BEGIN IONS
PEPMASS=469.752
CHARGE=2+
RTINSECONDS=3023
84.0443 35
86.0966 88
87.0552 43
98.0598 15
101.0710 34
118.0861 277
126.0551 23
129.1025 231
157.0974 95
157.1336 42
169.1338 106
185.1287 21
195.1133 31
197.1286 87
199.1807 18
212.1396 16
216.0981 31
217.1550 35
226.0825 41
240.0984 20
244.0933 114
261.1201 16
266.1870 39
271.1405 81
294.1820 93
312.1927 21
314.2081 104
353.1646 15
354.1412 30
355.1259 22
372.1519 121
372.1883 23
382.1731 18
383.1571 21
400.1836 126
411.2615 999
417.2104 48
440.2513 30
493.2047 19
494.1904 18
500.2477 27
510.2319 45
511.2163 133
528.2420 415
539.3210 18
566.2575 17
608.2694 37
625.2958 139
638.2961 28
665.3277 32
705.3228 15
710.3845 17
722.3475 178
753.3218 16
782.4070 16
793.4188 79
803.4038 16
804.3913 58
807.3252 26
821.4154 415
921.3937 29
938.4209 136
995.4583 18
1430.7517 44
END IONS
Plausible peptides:
1. GVNEQPPVV	secure
Modified residues: none
Molecular formula: C41H67N11O14
Theoretical neutral mass: 937.4869 Da
Explained intensity: 84%
Backbone bonds with an ion: 7 of 8
Observed mass: 937.489 Da
Explained peaks: 118.0861 y1 +V; 217.1550 y2 +V; 314.2081 y3 +P; 411.2615 y4 +P; 539.3210 y5 +Q; 782.4070 y7 +NE; 157.0974 b2 +GV; 271.1405 b3 +N; 400.1836 b4 +E; 528.2420 b5 +Q; 625.2958 b6 +P; 722.3475 b7 +P; 821.4154 b8 +V; 382.1731 b4-H2O; 383.1571 b4-NH3; 510.2319 b5-H2O; 511.2163 b5-NH3; 608.2694 b6-NH3; 705.3228 b7-NH3; 803.4038 b8-H2O; 804.3913 b8-NH3; 129.1025 a2; 372.1883 a4; 500.2477 a5; 793.4188 a8; 169.1338 PV-CO internal; 195.1133 PP internal; 197.1286 PV internal; 216.0981 NE-CO internal; 226.0825 NE-H2O internal; 244.0933 NE internal; 294.1820 PPV internal; 354.1412 NEQ-H2O internal; 372.1519 NEQ internal; 84.0443 imm. E-H2O; 87.0552 imm. N; 101.0710 imm. Q

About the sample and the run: In terms of species, the sample is from Homo sapiens. Which protease was used? None; the peptides were measured undigested. Mass spectrometer: Orbitrap Fusion.